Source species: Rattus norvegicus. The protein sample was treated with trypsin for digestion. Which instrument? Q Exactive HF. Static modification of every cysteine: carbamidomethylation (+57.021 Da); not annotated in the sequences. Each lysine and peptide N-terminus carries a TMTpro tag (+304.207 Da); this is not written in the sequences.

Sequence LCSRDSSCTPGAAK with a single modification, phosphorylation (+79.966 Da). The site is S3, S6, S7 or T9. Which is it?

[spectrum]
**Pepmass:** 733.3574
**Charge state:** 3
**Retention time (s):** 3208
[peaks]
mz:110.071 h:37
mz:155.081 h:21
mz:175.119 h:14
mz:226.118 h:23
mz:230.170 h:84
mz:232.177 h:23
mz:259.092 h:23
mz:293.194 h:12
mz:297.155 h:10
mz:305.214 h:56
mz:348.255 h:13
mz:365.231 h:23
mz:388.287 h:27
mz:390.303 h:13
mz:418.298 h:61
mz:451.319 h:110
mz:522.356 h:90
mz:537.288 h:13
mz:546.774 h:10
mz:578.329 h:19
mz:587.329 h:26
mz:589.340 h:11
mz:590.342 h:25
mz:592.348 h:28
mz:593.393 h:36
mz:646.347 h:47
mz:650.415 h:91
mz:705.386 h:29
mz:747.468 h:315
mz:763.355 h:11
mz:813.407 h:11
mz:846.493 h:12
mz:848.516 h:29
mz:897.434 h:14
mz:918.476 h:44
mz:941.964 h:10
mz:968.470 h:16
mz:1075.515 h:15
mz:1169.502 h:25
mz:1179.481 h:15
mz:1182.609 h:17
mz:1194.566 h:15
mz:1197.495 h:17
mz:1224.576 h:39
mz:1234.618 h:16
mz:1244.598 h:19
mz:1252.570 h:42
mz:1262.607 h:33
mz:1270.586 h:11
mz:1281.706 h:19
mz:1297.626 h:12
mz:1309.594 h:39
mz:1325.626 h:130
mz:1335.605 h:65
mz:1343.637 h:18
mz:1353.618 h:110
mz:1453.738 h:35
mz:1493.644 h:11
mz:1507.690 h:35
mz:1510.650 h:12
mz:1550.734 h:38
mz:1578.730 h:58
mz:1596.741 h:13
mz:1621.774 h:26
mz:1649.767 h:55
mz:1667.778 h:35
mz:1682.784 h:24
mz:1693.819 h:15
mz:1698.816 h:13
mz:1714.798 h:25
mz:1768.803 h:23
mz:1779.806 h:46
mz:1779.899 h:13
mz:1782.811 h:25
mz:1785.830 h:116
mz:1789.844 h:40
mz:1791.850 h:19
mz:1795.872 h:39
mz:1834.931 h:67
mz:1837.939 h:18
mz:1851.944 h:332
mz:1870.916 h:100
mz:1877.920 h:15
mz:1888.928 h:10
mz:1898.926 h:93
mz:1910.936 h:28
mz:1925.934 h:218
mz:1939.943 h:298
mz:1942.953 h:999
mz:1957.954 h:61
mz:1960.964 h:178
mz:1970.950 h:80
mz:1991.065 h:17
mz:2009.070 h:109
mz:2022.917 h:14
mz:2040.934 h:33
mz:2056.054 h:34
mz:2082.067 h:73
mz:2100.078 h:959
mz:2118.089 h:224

Site assignment: S3 (LCS(ph)RDSSCTPGAAK). Take y9 at 1182.609, y10 at 1297.626 and y11 at 1453.738: this evidence fits S3 and not S6. Take y9 at 1182.609, y10 at 1297.626 and y11 at 1453.738: this evidence fits S3 and not S7. y6 at 848.516, y9 at 1182.609 and y11 at 1453.738 can be explained by S3 but not by T9.

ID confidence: 95%
Ions assigned:
451.319 → y1 +K
522.356 → y2 +A
593.393 → y3 +A
650.415 → y4 +G
747.468 → y5 +P
848.516 → y6 +T
1182.609 → y9 +SSC
1297.626 → y10 +D
1453.738 → y11 +R
418.298 → b1 +L
578.329 → b2 +C
1682.784 → y13-H3PO4
918.476 → b5-H3PO4
546.774 → b7-H3PO4++
1252.570 → b8-H3PO4
1353.618 → b9-H3PO4
1507.690 → b11-H3PO4
1578.730 → b12-H3PO4
1649.767 → b13-H3PO4
390.303 → a1
305.214 → whole tag